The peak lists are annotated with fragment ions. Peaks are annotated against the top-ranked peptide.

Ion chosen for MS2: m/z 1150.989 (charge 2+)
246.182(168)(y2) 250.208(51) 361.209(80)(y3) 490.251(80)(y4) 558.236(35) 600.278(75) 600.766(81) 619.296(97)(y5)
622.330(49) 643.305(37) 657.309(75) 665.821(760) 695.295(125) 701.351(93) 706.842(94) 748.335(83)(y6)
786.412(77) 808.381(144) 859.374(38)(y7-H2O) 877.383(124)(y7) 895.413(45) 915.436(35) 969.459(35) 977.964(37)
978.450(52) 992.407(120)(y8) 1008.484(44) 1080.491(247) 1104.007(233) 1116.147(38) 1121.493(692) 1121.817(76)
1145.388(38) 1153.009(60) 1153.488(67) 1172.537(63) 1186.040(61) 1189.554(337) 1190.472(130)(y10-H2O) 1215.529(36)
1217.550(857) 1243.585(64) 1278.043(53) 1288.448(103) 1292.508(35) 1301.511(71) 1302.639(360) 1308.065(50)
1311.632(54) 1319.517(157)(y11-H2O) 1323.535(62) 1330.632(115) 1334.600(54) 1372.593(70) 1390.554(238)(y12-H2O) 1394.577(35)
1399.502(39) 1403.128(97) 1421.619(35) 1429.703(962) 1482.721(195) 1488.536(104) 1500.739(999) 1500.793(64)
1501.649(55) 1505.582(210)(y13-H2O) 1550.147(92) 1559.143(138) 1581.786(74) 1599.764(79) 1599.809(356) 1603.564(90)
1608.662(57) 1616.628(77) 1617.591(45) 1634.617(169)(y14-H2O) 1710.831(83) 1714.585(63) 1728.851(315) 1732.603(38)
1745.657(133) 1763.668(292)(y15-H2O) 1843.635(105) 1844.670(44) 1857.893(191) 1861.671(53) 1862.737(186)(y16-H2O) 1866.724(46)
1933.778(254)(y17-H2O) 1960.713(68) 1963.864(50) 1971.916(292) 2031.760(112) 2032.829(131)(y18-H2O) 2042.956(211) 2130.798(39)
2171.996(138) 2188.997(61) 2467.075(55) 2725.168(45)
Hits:
  HLVAVEEDAESEDEEEEDVK (80%)
  another sequence or form (20%)

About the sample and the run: This sample is of Homo sapiens origin. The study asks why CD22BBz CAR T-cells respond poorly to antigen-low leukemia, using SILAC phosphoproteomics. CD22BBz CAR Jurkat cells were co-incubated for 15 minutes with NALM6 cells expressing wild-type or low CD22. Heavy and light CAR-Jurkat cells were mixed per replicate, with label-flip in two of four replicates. Enzyme used for proteolysis: trypsin. Analysis was carried out on Q Exactive HF-X. Peaks come from MaxQuant's processed lists, in which most multiply charged fragments are given as 1+.